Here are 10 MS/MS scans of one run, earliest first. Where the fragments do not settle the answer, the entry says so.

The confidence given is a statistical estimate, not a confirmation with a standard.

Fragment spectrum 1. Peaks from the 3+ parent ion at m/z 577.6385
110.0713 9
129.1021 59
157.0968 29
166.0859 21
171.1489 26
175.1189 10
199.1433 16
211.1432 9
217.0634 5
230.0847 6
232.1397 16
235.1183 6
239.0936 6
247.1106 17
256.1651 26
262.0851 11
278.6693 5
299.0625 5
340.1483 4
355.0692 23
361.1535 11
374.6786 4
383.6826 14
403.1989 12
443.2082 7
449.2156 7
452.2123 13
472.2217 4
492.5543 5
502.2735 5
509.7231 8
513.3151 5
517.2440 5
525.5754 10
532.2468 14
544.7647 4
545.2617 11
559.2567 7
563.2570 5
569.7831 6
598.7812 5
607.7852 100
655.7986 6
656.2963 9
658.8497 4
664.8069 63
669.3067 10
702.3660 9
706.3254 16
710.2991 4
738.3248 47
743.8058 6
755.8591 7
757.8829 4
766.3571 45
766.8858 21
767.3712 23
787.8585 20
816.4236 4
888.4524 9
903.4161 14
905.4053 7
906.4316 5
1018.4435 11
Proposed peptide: VVESAATK[Carbamidomethyl]SAEVQGAAR (0.35)
Ion assignments: y1 175.1189, y5 502.2735, y9 888.4524, y13++ 658.8497, y14++ 702.3660, y15++ 766.8858, y16++ 816.4236, b2 199.1433, y15-H2O++ 757.8829, a2 171.1489

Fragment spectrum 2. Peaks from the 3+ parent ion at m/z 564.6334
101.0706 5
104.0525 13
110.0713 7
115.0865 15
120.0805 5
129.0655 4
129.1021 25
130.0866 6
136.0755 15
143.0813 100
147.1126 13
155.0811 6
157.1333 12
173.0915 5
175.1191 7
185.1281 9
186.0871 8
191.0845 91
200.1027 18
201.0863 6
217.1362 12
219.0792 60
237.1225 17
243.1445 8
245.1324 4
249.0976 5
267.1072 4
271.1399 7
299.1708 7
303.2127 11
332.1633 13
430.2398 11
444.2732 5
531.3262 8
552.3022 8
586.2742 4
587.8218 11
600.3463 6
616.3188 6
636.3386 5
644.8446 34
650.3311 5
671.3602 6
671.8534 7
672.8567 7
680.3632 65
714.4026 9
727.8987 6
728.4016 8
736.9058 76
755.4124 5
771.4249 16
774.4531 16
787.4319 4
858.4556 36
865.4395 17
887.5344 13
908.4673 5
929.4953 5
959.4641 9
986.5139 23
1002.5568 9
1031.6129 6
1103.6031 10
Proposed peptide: SMLANATDIKDLDRK as its M+1 isotope (0.99)
Ion assignments: y1 147.1126, y2 303.2127, y4 531.3262, y6 774.4531, y7 887.5344, y7++ 444.2732, y8 1002.5568, y9 1103.6031, y9++ 552.3022, y10++ 587.8218, y11++ 644.8446, y12++ 680.3632, y13++ 736.9058, b2 219.0792, b3 332.1633, y1-H2O 129.1021, y1-NH3 130.0866, y12-H2O++ 671.3602, y12-NH3++ 671.8534, y13-H2O++ 727.8987, a2 191.0845, int AT-H2O 155.0811, int LA-CO 157.1333, int AT 173.0915, int LA 185.1281, int AN 186.0871, int ML-CO 217.1362, int ML 245.1324, int LAN 299.1708, imm(M) 104.0525, y13-H2O++ 13C 728.4016

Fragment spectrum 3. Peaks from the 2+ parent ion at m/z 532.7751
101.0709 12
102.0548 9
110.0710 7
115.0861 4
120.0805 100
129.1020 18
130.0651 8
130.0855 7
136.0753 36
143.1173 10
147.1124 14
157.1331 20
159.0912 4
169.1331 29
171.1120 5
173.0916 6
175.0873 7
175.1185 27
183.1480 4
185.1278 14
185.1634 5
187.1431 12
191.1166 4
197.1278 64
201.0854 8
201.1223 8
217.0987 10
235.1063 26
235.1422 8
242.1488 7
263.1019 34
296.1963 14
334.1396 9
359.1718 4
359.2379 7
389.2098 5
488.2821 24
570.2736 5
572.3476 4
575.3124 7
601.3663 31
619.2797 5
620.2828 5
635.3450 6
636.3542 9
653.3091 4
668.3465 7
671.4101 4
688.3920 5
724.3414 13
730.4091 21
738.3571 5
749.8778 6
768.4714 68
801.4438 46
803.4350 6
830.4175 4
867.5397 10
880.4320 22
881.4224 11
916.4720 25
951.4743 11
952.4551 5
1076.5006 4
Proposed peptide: FDAEIEALR as its M+1 isotope (0.99)
Ion assignments: y1 175.1185, y3 359.2379, y4 488.2821, y5 601.3663, y6 730.4091, y7 801.4438, y8 916.4720, b2 263.1019, b3 334.1396, a2 235.1063, imm(E) 102.0548, imm(F) 120.0805

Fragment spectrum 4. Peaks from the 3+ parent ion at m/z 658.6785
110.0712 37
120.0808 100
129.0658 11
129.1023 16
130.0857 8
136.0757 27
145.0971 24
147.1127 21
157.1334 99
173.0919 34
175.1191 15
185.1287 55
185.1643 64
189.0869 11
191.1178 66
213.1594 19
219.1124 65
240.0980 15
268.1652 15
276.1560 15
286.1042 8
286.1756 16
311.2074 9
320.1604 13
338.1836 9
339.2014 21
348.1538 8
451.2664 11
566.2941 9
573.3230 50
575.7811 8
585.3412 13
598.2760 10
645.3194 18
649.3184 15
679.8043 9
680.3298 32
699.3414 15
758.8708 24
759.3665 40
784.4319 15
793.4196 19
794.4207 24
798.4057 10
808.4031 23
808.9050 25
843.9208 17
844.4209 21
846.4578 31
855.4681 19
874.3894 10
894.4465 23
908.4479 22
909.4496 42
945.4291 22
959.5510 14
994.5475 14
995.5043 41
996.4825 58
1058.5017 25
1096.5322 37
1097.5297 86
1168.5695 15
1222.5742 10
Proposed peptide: ALTAVSDMSHISSVPSIEK as its M+2 isotope (0.99)
Ion assignments: y1 147.1127, y2 276.1560, y5 573.3230, y8 846.4578, y9 959.5510, y14++ 758.8708, y15++ 808.4031, y16++ 843.9208, y17++ 894.4465, b2 185.1287, b3 286.1756, y1-H2O 129.1023, y1-NH3 130.0857, b3-H2O 268.1652, b4-H2O 339.2014, a2 157.1334, int SHI 338.1836, imm(H) 110.0712, y14++ 13C 759.3665, y15++ 13C 808.9050, y16++ 13C 844.4209

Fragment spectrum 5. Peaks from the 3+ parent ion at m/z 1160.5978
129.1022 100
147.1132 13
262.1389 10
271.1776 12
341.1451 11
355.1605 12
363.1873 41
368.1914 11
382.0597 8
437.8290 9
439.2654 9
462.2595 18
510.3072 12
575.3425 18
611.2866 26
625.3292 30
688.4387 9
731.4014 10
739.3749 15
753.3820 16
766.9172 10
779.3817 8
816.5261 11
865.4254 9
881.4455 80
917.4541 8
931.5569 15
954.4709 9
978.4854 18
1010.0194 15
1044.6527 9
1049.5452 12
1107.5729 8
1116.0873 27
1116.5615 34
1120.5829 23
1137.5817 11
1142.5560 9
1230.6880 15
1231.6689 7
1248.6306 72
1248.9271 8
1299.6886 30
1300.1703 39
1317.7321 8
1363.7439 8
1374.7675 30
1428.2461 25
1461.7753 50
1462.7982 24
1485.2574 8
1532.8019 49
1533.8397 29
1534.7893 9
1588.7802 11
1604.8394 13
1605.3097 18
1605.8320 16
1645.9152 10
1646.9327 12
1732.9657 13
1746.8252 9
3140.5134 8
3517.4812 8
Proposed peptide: AAKPAADGAQPAAQPDQSASLASGSADIDKILVTDK as its M+1 isotope (0.98)
Ion assignments: y1 147.1132, y2 262.1389, y3 363.1873, y4 462.2595, y5 575.3425, y7 816.5261, y8 931.5569, y11 1230.6880, y12 1317.7321, y13 1374.7675, y14 1461.7753, y14++ 731.4014, y15 1532.8019, y15++ 766.9172, y16 1645.9152, y17 1732.9657, y20++ 1010.0194, y22++ 1116.0873, y26++ 1299.6886, y30++ 1485.2574, b3 271.1776, b5 439.2654, b6 510.3072, b7 625.3292, b9 753.3820, b10 881.4455, b11 978.4854, b12 1049.5452, b13 1120.5829, b14 1248.6306, b17 1588.7802, b19 1746.8252, b20++ 917.4541, y1-H2O 129.1022, y22-NH3++ 1107.5729, b9-H2O++ 368.1914, b19-NH3++ 865.4254, int QPD 341.1451, int PAAD 355.1605

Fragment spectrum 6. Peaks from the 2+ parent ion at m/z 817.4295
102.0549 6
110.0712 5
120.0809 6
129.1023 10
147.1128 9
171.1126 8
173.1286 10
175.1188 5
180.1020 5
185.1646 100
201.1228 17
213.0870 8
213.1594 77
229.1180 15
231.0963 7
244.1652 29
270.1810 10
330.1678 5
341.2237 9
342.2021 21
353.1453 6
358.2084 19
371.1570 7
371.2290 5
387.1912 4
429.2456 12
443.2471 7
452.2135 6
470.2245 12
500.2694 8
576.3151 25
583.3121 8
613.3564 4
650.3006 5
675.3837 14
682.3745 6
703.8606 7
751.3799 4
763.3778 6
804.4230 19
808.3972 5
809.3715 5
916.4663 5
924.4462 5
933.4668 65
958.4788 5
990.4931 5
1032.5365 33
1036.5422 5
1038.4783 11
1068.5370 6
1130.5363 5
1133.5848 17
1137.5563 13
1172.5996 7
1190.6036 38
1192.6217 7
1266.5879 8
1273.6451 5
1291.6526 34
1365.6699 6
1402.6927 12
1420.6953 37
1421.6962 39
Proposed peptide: IVETGTVEEVFANPK as its M+1 isotope (0.99)
Ion assignments: y1 147.1128, y2 244.1652, y3 358.2084, y4 429.2456, y5 576.3151, y6 675.3837, y7 804.4230, y8 933.4668, y9 1032.5365, y10 1133.5848, y11 1190.6036, y12 1291.6526, y13 1420.6953, b2 213.1594, b3 342.2021, b4 443.2471, b5 500.2694, b9 958.4788, y1-H2O 129.1023, y11-H2O 1172.5996, y12-H2O 1273.6451, y13-H2O 1402.6927, y14-H2O++ 751.3799, b6-H2O 583.3121, b7-H2O 682.3745, a2 185.1646, int TV-CO 173.1286, int TV 201.1228, int ET-H2O 213.0870, int VE 229.1180, int ET 231.0963, int VET 330.1678, imm(E) 102.0549, imm(F) 120.0809, y13 13C 1421.6962

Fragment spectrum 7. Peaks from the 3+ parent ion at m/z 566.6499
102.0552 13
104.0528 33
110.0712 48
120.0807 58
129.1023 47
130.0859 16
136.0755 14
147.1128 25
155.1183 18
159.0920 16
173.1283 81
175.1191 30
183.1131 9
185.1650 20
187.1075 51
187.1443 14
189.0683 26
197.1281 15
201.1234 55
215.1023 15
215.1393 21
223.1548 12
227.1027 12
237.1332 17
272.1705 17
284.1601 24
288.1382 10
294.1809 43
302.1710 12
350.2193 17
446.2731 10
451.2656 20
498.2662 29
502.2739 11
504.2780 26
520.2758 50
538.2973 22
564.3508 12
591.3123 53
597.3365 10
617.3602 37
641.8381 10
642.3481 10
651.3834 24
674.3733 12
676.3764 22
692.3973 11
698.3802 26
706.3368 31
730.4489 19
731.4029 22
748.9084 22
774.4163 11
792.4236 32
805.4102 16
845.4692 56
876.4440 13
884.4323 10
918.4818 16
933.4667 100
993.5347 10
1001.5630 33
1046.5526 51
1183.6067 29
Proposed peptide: LSTLVHIGAVDAPEFK as its M+1 isotope (0.99)
Ion assignments: y1 147.1128, y2 294.1809, y4 520.2758, y5 591.3123, y6 706.3368, y7 805.4102, y8 876.4440, y9 933.4667, y10 1046.5526, y11 1183.6067, y12++ 641.8381, y13++ 698.3802, y14++ 748.9084, y15++ 792.4236, b2 201.1234, b3 302.1710, b6 651.3834, y1-H2O 129.1023, y1-NH3 130.0859, b2-H2O 183.1131, b3-H2O 284.1601, a2 173.1283, int VD-CO 187.1075, int TL-CO 187.1443, int TL-H2O 197.1281, int VD 215.1023, int TL 215.1393, int PE 227.1027, int VH 237.1332, int LVH 350.2193, int TLVH 451.2656, imm(E) 102.0552, imm(H) 110.0712, imm(F) 120.0807

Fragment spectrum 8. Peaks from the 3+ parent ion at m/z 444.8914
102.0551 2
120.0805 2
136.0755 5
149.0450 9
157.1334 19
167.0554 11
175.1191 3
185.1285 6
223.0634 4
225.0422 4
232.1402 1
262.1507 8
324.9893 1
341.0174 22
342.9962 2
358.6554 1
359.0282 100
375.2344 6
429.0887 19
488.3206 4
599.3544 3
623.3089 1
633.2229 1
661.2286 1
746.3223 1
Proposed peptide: AIALYC[Carbamidomethyl]ELISR with an aluminium ion in place of three protons (+23.958 Da) (unlocalised) (0.75)
Ion assignments: y1 175.1191, y2 262.1507, y3 375.2344, y4 488.3206, b2 185.1285, y5-H2O 623.3089, a2 157.1334, imm(Y) 136.0755

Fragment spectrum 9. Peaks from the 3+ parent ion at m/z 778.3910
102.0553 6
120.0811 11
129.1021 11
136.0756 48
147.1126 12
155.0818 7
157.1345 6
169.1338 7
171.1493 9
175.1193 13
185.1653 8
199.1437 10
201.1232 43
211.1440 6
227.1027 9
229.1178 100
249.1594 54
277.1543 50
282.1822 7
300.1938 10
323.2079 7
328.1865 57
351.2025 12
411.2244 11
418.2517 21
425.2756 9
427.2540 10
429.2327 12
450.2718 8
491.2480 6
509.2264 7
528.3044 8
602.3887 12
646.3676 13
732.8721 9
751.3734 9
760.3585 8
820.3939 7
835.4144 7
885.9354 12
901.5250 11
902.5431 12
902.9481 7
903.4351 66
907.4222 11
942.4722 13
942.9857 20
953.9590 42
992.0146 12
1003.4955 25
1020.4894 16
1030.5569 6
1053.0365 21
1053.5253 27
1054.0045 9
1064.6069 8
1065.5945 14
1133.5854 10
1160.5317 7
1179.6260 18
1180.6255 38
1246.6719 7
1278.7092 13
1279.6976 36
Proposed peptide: VEVVTPEDYVGDVIGDLN[Deamidated]SRR (0.85)
Ion assignments: y1 175.1193, y3 418.2517, y5 646.3676, y9 1030.5569, y13++ 732.8721, y16++ 903.4351, y17++ 953.9590, y18++ 1003.4955, y19++ 1053.0365, b2 229.1178, b3 328.1865, b4 427.2540, b5 528.3044, a2 201.1232, a3 300.1938, int VV-CO 171.1493, int VV 199.1437, int PE 227.1027, int EVVT 429.2327, imm(E) 102.0553, imm(Y) 136.0756

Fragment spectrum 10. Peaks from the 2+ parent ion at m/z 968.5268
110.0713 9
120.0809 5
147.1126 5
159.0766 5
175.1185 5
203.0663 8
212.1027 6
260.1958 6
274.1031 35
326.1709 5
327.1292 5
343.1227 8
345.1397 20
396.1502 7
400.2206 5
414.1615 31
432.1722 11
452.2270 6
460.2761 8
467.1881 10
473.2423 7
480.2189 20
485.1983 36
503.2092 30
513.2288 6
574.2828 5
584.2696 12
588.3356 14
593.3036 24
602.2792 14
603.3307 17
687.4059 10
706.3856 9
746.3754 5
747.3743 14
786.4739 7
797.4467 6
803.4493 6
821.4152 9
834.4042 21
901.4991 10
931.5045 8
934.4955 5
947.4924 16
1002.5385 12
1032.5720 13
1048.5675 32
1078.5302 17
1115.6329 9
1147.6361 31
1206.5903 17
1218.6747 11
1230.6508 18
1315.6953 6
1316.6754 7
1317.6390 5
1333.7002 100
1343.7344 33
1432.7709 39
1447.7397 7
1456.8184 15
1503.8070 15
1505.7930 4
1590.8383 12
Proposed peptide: N[Deamidated]NIHIIDLAQTVPMLSR (0.45); alternatively NN[Deamidated]IHIIDLAQTVPMLSR (0.45)
The fragments leave the site open.
Ion assignments (first sequence): y1 175.1185, y5 603.3307, y7 803.4493, y8 931.5045, y9 1002.5385, y10 1115.6329, y11 1230.6508, y12 1343.7344, y13 1456.8184, y14++ 797.4467, b4 480.2189, b5 593.3036, b6 706.3856, b7 821.4152, b8 934.4955, b12 1333.7002, b12-H2O 1315.6953, b12-NH3 1316.6754, a4 452.2270, int AQTV 400.2206, imm(H) 110.0713

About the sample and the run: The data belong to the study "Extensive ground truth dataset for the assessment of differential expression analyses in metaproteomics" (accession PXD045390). FASP (pure cultures, matrix 1) or S-Trap (matrices 2, 3) lysis and tryptic digestion, C18 desalting; peptides mixed at defined ratios; 1 µg on 75 cm C18 nanoLC, 140 min gradient, Orbitrap Exploris 480 DDA top15. The enzyme used for digestion was trypsin. Instrument: Orbitrap Exploris 480, HCD.